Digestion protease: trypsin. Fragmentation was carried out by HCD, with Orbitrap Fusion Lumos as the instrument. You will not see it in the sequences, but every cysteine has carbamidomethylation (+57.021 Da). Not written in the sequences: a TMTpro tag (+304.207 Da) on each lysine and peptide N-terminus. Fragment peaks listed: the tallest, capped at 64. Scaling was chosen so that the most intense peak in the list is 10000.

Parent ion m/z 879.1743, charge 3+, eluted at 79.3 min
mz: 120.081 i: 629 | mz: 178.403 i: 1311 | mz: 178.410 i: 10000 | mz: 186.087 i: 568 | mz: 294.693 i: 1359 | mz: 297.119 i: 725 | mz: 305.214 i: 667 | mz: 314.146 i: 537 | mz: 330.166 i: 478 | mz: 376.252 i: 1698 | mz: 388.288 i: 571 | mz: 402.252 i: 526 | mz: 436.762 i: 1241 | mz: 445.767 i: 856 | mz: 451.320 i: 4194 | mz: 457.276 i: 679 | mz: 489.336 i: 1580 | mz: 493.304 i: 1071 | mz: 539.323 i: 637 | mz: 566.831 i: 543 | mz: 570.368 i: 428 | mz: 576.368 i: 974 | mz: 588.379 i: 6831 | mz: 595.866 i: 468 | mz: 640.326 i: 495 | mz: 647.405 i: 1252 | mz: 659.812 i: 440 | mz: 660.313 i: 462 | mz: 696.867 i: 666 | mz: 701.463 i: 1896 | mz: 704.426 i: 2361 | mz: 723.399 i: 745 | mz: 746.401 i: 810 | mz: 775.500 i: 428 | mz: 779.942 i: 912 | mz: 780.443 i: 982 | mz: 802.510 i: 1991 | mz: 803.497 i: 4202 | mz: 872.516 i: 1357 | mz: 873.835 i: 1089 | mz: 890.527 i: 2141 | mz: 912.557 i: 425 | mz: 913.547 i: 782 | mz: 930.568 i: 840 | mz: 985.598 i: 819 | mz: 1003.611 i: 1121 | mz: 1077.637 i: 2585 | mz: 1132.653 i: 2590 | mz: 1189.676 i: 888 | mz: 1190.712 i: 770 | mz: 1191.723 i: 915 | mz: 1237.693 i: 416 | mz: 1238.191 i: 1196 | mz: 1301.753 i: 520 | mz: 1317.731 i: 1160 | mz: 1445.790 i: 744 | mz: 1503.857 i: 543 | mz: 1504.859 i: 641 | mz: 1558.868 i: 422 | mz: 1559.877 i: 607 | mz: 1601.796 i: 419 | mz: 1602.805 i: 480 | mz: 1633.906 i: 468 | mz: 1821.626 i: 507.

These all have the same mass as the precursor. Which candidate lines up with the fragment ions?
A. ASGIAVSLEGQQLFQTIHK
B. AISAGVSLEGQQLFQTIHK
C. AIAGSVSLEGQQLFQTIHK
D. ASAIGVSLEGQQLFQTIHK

Answer: B, AISAGVSLEGQQLFQTIHK. Matched b and y ions per candidate: 21 for A, 24 for B, 22 for C and 22 for D.

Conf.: 0.99
Peak assignments: 120.081 = imm(F), 186.087 = internal-GQ, 294.693 = y2++, 305.214 = cleaved tag, 314.146 = internal-GQQ, 330.166 = internal-SLE, 376.252 = b1+, 451.320 = y1+, 457.276 = y5-NH3++, 489.336 = b2+, 539.323 = y6++, 570.368 = y2-H2O+, 576.368 = b3+, 588.379 = y2+, 595.866 = y7++, 647.405 = b4+, 701.463 = y3+, 704.426 = b5+, 775.500 = a6+, 802.510 = y4+, 803.497 = b6+, 872.516 = b7-H2O+, 890.527 = b7+, 912.557 = y5-H2O+, 913.547 = y5-NH3+, 930.568 = y5+, 985.598 = b8-H2O+, 1003.611 = b8+, 1077.637 = y6+, 1132.653 = b9+, 1189.676 = b10+, 1190.712 = y7+, 1191.723 = y7+ isotope, 1301.753 = y8-NH3+, 1317.731 = b11+, 1445.790 = b12+, 1503.857 = y10+, 1504.859 = y10+ isotope, 1558.868 = b13+, 1559.877 = b13+ isotope